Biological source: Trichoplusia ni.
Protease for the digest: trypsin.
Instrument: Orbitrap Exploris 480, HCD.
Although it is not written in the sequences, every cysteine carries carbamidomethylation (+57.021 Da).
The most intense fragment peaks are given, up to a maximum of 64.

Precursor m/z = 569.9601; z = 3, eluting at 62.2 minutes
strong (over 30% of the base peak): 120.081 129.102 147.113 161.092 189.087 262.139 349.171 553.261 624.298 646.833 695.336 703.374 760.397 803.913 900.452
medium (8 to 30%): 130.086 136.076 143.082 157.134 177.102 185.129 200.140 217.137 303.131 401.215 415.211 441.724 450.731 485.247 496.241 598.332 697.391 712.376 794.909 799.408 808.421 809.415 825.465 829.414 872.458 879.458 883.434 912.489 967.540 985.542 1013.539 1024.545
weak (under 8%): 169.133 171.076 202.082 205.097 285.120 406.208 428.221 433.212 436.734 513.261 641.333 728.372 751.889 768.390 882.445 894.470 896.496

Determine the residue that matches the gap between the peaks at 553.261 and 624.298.
The spacing of 71.037 matches alanine (A), whose residue mass is 71.037.

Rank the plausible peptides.
TSNIGREAALAAGFSDK [99%]

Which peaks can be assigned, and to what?
695.336,y7
624.298,y6
900.452,b9
760.397,y15++
646.833,y13++
553.261,y5
161.092,a2
129.102,y1-H2O
349.171,y3
189.087,b2
147.113,y1
803.913,y16++
262.139,y2
703.374,y14++
120.081,immonium F
808.421,y8
1013.539,b10
872.458,a9
143.082,internal AA
496.241,y4
829.414,b8
130.086,y1-NH3
879.458,y9
303.131,b3
415.211,b8++
185.129,internal AL
157.134,internal AL-CO
794.909,y16-H2O++
450.731,b9++
985.542,a10
177.102,internal GF-CO
883.434,b9-NH3
441.724,b9-H2O++
285.120,b3-H2O
171.076,b2-H2O
406.208,b8-H2O++
882.445,b9-H2O
205.097,internal GF
202.082,internal SN
751.889,y15-NH3++

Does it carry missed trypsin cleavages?
1 (after R6).